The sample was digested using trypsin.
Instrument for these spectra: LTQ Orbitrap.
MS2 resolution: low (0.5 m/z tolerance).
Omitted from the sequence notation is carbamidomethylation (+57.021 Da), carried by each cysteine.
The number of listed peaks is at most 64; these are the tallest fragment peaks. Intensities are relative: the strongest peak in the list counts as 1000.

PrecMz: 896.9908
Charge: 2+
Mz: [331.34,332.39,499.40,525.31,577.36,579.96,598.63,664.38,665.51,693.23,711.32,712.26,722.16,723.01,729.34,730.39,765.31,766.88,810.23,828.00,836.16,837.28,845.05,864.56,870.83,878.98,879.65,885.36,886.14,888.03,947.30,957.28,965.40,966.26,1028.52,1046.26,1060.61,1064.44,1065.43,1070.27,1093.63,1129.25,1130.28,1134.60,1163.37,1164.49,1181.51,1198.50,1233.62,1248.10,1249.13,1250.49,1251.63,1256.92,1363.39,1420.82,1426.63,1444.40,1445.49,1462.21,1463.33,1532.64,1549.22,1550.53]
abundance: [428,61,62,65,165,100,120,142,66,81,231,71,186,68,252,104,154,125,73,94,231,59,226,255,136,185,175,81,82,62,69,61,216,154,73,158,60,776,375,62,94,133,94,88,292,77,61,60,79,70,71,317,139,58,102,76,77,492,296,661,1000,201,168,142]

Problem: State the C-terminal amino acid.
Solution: Lysine (K)

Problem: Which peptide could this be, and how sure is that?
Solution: {"LATSGLSVVEATSFVSPK": "near certain, 99%"}

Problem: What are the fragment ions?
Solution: y10 1064.44, y3 331.34, y10 isotope 1065.43, y12 1250.49, y11 1163.37, b8 729.34, b8-H2O 711.32, y8 836.16, y9 965.40, y5 577.36, y7 765.31, y9 isotope 966.26, y6 664.38, y12 isotope 1251.63, b8 isotope 730.39, b14 or y13 1363.39, y12-NH3 1233.62, y11 isotope 1164.49, y14 1420.82, b11 1028.52, b9-H2O 810.23, b8-H2O isotope 712.26, y9-H2O 947.30, y6 isotope 665.51, b6-H2O 525.31, p-H2O 2+ 888.03, b10 957.28, b13-H2O 1198.50, y8 isotope 837.28

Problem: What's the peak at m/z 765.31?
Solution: m/z 765.31 is labelled y7, which refers to the last 7 residues (TSFVSPK), charge 1+.